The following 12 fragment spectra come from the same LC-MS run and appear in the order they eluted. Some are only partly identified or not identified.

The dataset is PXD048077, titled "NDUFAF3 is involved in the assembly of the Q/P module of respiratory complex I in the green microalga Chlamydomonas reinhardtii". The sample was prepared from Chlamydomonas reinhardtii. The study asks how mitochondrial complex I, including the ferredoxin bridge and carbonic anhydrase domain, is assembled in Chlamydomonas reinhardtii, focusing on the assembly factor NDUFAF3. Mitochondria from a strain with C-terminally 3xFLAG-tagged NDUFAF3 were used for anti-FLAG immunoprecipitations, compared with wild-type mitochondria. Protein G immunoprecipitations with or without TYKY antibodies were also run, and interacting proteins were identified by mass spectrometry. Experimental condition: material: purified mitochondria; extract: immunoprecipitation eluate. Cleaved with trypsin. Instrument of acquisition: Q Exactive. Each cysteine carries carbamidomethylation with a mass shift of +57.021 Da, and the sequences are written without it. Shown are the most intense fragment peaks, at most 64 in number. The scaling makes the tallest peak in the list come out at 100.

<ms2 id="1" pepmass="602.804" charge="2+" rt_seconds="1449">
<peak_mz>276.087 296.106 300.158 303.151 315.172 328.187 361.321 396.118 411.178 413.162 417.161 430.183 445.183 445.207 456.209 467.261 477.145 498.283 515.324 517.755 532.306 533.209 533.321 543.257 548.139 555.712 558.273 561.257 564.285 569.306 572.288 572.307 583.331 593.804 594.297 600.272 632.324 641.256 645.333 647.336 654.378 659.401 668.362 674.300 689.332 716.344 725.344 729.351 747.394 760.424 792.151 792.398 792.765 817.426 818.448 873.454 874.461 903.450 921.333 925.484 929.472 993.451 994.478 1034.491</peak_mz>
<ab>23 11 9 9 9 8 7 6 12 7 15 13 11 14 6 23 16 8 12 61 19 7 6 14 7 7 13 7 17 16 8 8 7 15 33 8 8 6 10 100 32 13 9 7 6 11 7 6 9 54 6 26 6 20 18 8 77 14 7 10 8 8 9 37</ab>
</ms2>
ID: GLCGGLN(deam)SNIAK (confidence 95%)
Explained peaks:
y5: 532.31
y6: 647.34
y7: 760.42
y8: 817.43
y9: 874.46
y10: 1034.49
y10++: 517.76
b5: 445.18
b6: 558.27
y6-H2O++: 315.17
a3: 303.15
precursor-H2O++: 593.80
precursor-NH3++: 594.30

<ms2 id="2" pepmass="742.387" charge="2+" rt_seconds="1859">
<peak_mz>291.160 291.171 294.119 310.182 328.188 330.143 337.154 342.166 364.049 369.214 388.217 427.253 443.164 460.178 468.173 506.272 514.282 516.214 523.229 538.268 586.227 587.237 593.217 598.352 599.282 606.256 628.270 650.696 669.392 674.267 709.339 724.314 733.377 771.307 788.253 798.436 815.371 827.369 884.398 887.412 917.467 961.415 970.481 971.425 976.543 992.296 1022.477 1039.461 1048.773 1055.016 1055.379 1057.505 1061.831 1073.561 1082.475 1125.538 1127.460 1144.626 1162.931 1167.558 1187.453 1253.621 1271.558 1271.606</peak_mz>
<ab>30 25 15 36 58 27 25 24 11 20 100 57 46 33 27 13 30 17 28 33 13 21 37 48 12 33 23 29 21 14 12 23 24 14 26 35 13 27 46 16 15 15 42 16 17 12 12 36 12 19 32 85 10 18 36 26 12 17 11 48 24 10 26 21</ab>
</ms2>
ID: LVDVSN(deam)GEAPLPGSK (confidence 95%)
Explained peaks:
y3: 291.17
y4: 388.22
y6: 598.35
y7: 669.39
y8: 798.44
y10: 970.48
y11: 1057.51
y13: 1271.61
b3: 328.19
b4: 427.25
b5: 514.28
b8: 815.37
y13-H2O: 1253.62
b3-H2O: 310.18
precursor-H2O++: 733.38

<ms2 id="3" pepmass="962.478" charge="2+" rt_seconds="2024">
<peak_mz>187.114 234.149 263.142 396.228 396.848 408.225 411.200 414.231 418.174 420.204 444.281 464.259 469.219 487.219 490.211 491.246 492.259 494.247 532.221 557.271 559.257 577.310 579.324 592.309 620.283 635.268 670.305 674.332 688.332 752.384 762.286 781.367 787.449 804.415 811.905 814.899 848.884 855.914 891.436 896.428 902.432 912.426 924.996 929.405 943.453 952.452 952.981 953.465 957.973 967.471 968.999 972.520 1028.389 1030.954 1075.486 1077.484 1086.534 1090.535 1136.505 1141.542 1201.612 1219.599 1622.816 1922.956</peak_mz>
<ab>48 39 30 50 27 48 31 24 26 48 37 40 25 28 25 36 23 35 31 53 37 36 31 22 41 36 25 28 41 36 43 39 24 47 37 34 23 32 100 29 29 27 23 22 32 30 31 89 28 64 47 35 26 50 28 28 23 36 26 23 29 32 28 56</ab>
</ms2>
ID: NVSIYQQQASALEAN(deam)ASK as its M+1 isotope (confidence 55%); alternatively NVSIYQQ(deam)QASALEAN(deam)ASK (confidence 35%)
Explained peaks (top candidate):
y2: 234.15
y4: 420.20
y5: 491.25
y6: 620.28
y8: 804.42
y9: 891.44
y11: 1090.54
y15: 1622.82
y15++: 811.91
b4: 414.23
y17-NH3++: 896.43
b4-H2O: 396.23
b6-NH3: 688.33
b8-H2O: 943.45
precursor-H2O++: 952.98
precursor-NH3++: 953.47

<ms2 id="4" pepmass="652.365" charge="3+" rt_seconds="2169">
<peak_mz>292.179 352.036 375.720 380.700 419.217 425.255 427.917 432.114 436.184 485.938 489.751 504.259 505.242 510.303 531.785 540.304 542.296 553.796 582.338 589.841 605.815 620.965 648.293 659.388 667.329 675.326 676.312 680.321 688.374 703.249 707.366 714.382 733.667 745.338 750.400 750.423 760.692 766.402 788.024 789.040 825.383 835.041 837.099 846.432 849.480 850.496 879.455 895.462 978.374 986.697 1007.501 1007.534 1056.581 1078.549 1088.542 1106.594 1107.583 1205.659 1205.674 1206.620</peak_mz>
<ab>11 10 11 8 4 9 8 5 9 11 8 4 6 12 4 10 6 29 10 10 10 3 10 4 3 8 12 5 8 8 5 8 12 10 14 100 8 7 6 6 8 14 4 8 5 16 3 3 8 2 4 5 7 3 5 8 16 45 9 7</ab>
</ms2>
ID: KPDVPVN(deam)AGQVVPAPPAAAR (confidence 35%); alternatively KPDVPVNAGQ(deam)VVPAPPAAAR (confidence 15%)
Explained peaks (top candidate):
y6: 582.34
y8: 750.42
y8++: 375.72
y9: 849.48
y9++: 425.26
b9: 879.46
b10: 1007.50
b10++: 504.26
b11: 1106.59
b11++: 553.80
b12: 1205.66

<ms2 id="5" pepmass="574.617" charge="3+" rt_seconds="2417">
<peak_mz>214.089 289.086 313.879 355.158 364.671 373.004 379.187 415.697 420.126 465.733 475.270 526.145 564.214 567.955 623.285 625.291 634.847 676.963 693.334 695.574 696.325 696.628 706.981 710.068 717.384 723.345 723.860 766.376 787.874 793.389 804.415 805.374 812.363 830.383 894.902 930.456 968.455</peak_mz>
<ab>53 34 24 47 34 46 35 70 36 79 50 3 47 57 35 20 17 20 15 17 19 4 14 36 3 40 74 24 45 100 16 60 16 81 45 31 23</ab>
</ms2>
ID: LYTE(-h2o)GFHVPAGETYR (confidence 20%); alternatively LYT(-h2o)EGFHVPAGETYR (confidence 15%)
Explained peaks (top candidate):
y5: 625.29
y6: 696.33
y7: 793.39
y13++: 723.35
b6: 693.33
b7: 830.38
b7++: 415.70
b7-H2O: 812.36

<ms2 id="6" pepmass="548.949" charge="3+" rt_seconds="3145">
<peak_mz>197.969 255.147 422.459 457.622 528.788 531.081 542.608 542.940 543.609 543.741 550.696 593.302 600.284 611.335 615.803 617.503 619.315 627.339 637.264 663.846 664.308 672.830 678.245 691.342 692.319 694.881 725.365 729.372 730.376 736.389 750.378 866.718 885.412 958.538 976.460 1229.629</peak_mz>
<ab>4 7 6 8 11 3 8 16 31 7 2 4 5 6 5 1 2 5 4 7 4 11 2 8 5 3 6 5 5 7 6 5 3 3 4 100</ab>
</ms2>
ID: WLDPRPEFEEVAR as its M+1 isotope (confidence 80%)
Explained peaks:
y6: 750.38
y10: 1229.63
y11++: 672.83
y12++: 729.37
precursor-H2O+++: 542.61
precursor-NH3+++: 542.94

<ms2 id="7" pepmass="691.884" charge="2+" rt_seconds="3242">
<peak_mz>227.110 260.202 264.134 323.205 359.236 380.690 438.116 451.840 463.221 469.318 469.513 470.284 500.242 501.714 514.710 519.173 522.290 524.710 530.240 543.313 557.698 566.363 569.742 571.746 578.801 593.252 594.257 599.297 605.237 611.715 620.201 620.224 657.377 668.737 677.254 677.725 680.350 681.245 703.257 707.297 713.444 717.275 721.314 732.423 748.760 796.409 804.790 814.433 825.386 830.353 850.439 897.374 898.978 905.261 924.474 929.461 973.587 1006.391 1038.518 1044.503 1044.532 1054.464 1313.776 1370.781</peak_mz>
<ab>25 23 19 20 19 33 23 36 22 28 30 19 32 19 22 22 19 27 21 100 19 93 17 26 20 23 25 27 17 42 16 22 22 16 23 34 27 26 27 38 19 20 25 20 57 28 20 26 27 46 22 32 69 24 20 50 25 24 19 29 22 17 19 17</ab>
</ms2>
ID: LLLNN(deam)GVDPADLK (confidence 65%)
Explained peaks:
y2: 260.20
y5: 543.31
y8: 814.43
y9: 929.46
y11++: 578.80
y8-H2O: 796.41

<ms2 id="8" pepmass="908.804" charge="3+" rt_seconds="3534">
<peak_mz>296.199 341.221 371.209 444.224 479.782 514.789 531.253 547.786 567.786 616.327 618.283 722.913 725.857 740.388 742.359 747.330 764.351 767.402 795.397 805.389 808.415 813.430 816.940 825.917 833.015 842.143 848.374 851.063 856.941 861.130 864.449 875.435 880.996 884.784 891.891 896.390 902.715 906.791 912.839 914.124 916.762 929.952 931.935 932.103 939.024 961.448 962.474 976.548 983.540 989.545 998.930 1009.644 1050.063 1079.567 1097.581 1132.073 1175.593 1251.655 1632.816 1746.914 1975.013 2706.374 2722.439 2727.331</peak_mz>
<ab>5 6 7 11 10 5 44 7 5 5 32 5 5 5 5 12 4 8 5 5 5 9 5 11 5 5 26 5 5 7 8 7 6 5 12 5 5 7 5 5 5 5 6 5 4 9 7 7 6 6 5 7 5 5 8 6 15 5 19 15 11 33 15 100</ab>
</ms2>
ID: GAVLTHGN(deam)LISNAAGTATLLTESSPGN(deam)R (confidence 45%); alternatively GAVLTHGNLISN(deam)AAGTATLLTESSPGN(deam)R (confidence 35%)
Explained peaks (top candidate):
y4: 444.22
y5: 531.25
y6: 618.28
y7: 747.33
y8: 848.37
y9: 961.45
y11: 1175.59
b4: 341.22
b9: 864.45
b18++: 825.92
b20++: 939.02
b21++: 989.55
b23++: 1097.58
b13-H2O++: 616.33
b18-H2O: 1632.82
b19-NH3: 1746.91
b24-H2O++: 1132.07

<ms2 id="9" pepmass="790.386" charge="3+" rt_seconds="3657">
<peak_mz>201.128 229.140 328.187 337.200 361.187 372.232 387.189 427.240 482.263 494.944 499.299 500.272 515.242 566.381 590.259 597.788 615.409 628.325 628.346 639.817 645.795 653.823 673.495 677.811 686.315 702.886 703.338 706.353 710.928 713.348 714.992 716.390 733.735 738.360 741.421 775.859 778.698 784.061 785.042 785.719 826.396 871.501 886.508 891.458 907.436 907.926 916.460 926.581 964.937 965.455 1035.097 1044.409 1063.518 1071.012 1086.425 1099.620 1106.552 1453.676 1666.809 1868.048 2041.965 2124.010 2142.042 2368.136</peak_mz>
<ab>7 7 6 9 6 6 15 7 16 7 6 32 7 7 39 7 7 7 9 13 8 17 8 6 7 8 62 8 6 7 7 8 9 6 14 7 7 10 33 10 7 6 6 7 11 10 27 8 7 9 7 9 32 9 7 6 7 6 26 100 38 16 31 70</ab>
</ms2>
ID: VEVLDSRN(deam)ATGYFNVLNDEGR (confidence 80%)
Explained peaks:
y3: 361.19
y5: 590.26
y6: 703.34
y8: 916.46
y9: 1063.52
y16++: 907.44
y17++: 964.94
y18: 2041.97
y19++: 1071.01
b3: 328.19
b12++: 653.82
b13: 1453.68
b15: 1666.81
y6-NH3: 686.32
y19-NH3: 2124.01
b14-NH3++: 775.86

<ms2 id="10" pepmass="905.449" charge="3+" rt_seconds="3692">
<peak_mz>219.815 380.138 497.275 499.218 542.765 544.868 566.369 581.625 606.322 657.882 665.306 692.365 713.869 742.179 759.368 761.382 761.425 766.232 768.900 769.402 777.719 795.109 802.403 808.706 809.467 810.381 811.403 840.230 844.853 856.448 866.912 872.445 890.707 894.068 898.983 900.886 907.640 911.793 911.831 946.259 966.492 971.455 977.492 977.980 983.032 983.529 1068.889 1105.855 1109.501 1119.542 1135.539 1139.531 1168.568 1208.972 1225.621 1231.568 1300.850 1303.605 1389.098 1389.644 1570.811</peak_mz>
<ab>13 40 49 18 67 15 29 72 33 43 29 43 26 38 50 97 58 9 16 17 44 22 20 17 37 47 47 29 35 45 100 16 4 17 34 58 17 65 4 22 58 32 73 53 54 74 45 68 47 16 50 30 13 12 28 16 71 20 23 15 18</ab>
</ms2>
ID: TYN(deam)GKPVPPELQGADYITYAGVTMK (confidence 75%)
Explained peaks:
y6: 606.32
y7: 769.40
y9: 983.53
y14++: 759.37
y18++: 977.49
y23++: 1225.62
b3: 380.14
b7: 761.38
b10++: 542.77
b22++: 1168.57
y9-NH3: 966.49

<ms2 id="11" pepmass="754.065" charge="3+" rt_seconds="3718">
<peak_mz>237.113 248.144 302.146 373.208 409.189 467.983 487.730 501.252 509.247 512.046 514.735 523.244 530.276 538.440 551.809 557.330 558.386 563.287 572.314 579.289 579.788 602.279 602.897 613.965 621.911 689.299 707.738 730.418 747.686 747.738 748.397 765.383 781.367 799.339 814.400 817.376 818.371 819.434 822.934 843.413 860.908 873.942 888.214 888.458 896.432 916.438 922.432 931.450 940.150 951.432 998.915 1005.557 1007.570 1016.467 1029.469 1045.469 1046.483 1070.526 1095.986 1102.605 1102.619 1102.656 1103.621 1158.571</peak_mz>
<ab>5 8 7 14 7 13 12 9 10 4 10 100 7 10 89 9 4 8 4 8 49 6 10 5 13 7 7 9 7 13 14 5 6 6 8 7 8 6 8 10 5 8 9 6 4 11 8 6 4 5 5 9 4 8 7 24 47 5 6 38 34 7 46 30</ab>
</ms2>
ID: AGHQHASQVEIPTFSIALPEK (confidence 90%)
Explained peaks:
y3: 373.21
y5: 557.33
y9: 1005.56
y10: 1102.62
y10++: 551.81
b6: 602.28
b7: 689.30
b8: 817.38
b8++: 409.19
b9: 916.44
b10: 1045.47
b10++: 523.24
b11: 1158.57
b11++: 579.79
b10-NH3++: 514.74
b16-H2O++: 843.41
precursor-NH3+++: 748.40
y10 isotope: 1103.62

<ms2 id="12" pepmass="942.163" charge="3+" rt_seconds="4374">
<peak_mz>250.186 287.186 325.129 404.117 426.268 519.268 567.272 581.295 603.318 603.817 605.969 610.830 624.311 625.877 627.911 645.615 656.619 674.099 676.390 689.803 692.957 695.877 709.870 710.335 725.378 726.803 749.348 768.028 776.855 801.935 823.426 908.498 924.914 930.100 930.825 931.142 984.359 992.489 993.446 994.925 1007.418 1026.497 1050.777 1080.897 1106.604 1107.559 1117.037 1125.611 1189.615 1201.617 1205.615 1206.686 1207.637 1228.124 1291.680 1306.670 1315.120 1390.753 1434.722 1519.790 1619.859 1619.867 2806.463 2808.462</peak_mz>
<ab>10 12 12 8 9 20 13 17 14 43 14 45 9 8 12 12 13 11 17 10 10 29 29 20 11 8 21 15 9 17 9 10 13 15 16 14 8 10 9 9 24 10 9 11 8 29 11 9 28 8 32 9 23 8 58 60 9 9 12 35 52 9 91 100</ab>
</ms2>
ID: LAGIAPHFANIDAVQTPVWLN(deam)GEYVK (confidence 30%)
Explained peaks:
y6: 710.34
y7: 823.43
y10: 1205.62
y10++: 603.32
y11: 1306.67
y12: 1434.72
b5: 426.27
b12++: 610.83
b13: 1291.68
b14: 1390.75
b14++: 695.88
b16: 1619.86
b18++: 908.50
y8-NH3: 992.49
internal-PHFAN: 567.27